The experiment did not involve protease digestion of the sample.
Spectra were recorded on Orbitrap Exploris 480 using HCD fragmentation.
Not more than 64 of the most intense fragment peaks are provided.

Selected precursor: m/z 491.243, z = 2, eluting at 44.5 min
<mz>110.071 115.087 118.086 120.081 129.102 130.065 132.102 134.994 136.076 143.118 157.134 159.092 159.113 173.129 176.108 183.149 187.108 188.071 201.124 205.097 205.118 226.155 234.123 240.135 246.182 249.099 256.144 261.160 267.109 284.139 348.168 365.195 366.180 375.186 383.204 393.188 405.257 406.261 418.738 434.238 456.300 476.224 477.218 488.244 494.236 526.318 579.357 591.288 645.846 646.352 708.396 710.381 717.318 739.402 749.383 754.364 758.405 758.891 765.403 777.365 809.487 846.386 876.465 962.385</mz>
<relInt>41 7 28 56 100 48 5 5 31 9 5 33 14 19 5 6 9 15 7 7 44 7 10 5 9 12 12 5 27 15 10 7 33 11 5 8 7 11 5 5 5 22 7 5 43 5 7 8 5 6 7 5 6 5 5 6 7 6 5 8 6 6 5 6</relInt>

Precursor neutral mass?
That works out to 980.471 Da: (m/z − 1.00728) × 2.

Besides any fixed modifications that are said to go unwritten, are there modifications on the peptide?
No, there is none to report.

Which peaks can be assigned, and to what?
205.118 [y2]; 494.236 [b4]; 110.071 [Imm-H]; 366.180 [b3]; 159.092 [Imm-W]; 118.086 [y1]; 267.109 [b2]; 476.224 [b4-18]; 249.099 [b2-18]; 348.168 [b3-18]; 187.108 [y2-18]; 591.288 [b5]; 777.365 [b6]; 365.195 [int HVQ]; 846.386 [b7-18]

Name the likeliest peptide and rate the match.
EHVQPWSV [99%]

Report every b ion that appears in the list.
b2, b3, b4, b5 and b6.

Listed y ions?
y1 and y2.

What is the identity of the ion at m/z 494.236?
That peak, m/z 494.236, is b4: the first 4 residues (EHVQ), charge 1+.